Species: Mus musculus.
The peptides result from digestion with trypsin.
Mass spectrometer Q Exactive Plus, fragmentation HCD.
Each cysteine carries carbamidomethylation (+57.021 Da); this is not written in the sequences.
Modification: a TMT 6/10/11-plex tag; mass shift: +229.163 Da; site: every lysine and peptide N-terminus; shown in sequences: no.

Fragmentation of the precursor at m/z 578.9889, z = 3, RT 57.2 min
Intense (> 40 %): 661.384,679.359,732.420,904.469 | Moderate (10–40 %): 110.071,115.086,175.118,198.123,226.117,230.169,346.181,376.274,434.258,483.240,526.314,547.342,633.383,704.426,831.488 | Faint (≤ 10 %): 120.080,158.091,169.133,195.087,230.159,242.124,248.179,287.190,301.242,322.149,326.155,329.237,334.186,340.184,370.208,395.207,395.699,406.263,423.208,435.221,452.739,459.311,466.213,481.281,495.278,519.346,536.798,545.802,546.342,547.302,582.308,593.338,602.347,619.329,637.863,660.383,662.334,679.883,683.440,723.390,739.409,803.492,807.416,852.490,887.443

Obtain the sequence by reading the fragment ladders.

Precursor m/z 578.9889, charge 3+, neutral mass 1733.945 Da.

y-ion series, C-terminus onward, starting at 19.018 (water plus a proton):
y1 175.118: +156.100 = R
y3 346.181: +171.063 = tentatively G + N, order unknown
y4 483.240: +137.059 = H
y5 582.308: +99.068 = V
y6 679.359: +97.051 = P
y7 807.416: +128.057 = Q
y8 904.469: +97.053 = P
From the final y ion to the whole peptide (MH+): 830.48 = an open gap

Beginning at a proton (1.007), read the b ions from the N-terminus:
b1 287.190: +286.183 = G with the terminal +229.16
b2 434.258: +147.068 = F
b3 547.342: +113.084 = L/I
b4 661.384: +114.042 = N
b5 732.420: +71.036 = A
b6 831.488: +99.068 = V

Result: GFLNAVPQPVH(171.063 Da)R, incomplete where a mass is shown. Mass does not tell L from I, so L stands for either.

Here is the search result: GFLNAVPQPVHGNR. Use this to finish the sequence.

GN accounts for the 171.063 gap (calc. 171.064).
Whole peptide: calculated 1733.953 Da, measured 1733.945.

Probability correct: 0.99
Fragment matches: b4 (661.38) | b5 (732.42) | y6 (679.36) | y8 (904.47) | b2 (434.26) | internal-PQ (226.12) | b3 (547.34) | imm(H) (110.07) | intact tag (230.17) | a5 (704.43) | internal-PQ-28 (198.12) | b6 (831.49) | y4 (483.24) | y1 (175.12) | y3 (346.18) | a2 (406.26) | y4^2 (242.12) | y4-17 (466.21) | y6-17 (662.33) | a6 (803.49) | y6^2 (340.18) | internal-PVH (334.19) | y5 (582.31) | b1 (287.19) | y8-17 (887.44) | internal-HG (195.09) | imm(F) (120.08) | a3 (519.35) | y1-17 (158.09) | y7 (807.42) | y8^2 (452.74) | y7-17^2 (395.70)